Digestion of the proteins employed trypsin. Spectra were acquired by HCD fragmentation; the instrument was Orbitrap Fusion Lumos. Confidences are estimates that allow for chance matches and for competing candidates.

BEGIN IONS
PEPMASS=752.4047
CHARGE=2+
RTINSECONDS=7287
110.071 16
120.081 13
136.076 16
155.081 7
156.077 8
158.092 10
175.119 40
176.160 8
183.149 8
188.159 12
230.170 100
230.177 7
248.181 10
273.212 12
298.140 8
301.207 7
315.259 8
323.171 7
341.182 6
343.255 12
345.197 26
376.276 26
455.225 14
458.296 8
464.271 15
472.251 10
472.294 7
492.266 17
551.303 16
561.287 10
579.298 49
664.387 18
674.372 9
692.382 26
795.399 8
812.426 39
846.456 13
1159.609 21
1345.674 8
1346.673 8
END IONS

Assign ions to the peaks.
- 120.08: F immonium
- 155.08: internal PG
- 158.09: y1-NH3
- 175.12: y1
- 230.17: intact tag
- 298.14: internal PAE
- 341.18: internal PGVS
- 345.20: b1
- 455.23: y4-NH3
- 464.27: a2
- 472.25: y4
- 492.27: b2
- 551.30: a3
- 561.29: b3-H2O
- 579.30: b3
- 664.39: a4
- 674.37: b4-H2O
- 692.38: b4
- 795.40: y8-NH3
- 812.43: y8
- 846.46: b6
- 1159.61: y11

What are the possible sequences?
[TMT6plex]-DFSIPGVSPAER (99%)

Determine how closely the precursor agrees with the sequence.
The m/z calculates to 752.4039, so the error is +1.1 ppm.

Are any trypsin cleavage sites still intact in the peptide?
No site was missed.

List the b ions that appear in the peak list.
b1, b2, b3, b4 and b6.

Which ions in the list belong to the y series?
y1, y4, y8 and y11.